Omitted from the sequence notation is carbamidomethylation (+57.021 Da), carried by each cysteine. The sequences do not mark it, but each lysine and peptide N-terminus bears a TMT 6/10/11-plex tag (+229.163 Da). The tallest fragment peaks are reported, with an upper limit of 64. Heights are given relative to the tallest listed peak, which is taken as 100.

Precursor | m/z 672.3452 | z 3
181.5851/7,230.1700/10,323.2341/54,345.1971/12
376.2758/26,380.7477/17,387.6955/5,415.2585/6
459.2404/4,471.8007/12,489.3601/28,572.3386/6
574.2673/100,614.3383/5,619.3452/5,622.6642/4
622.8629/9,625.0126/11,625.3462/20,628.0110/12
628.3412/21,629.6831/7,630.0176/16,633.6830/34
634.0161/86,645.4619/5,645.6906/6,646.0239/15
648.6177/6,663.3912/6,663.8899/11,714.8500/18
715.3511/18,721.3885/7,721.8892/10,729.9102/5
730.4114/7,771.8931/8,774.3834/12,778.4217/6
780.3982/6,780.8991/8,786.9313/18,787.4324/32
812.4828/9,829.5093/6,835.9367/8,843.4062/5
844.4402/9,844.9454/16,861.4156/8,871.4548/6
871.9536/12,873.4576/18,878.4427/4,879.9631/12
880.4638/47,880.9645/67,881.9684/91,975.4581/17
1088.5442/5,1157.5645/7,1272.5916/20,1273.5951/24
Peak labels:
574.2673  b3
323.2341  y3^2
787.4324  y12-H3PO4^2 13C
489.3601  y2
376.2758  y1
1273.5951  b10-H3PO4 13C
1272.5916  b10-H3PO4
715.3511  b11-H3PO4^2 13C
786.9313  y12-H3PO4^2
714.8500  b11-H3PO4^2
975.4581  b7
380.7477  y4^2
345.1971  b1
774.3834  b5
471.8007  y6-H3PO4^2
721.8892  y10^2 13C
230.1700  tag ion
622.8629  y9-H3PO4^2
861.4156  b6
1157.5645  b9-H3PO4
721.3885  y10^2
730.4114  y11-H3PO4^2 13C
572.3386  y8-H3PO4^2
829.5093  y5-H3PO4
415.2585  y5-H3PO4^2
729.9102  y11-H3PO4^2
843.4062  b6-H2O
1088.5442  b8
645.4619  y3
459.2404  b2
Peptide candidates: {"DNDVTSNLS[Phospho]DRLK": 0.99}
Modified residues: phosphorylation on S9; Elemental formula: C75[13C]8H142N21[15N]2O32P; Calculated mass: 2014.0138 Da; Source protein: Uncharacterized protein (PF3D7_0723400, Q8IBL9); Protein positions: 1238-1250; Observed mass: 2014.014 Da; Order not fixed by the main ion series: V4-T5

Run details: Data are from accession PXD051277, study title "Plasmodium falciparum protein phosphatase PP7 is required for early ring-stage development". Sample organism: Plasmodium falciparum 3D7. Recorded for this sample: strain: 3D7 DiCre PP7-HA:loxP; material: schizonts (saponin-lysed parasite pellet); medium: RPMI 1640 with Albumax II in human erythrocytes; extract: SMOAC phosphopeptide enrichment, basic reversed-phase fractionation; tmt channels: vehicle (DMSO) vs rapamycin-induced PP7 disruption, 5 each; fraction: fraction 4. Digestion enzyme: trypsin. Fragmentation: CID; instrument: Orbitrap Eclipse.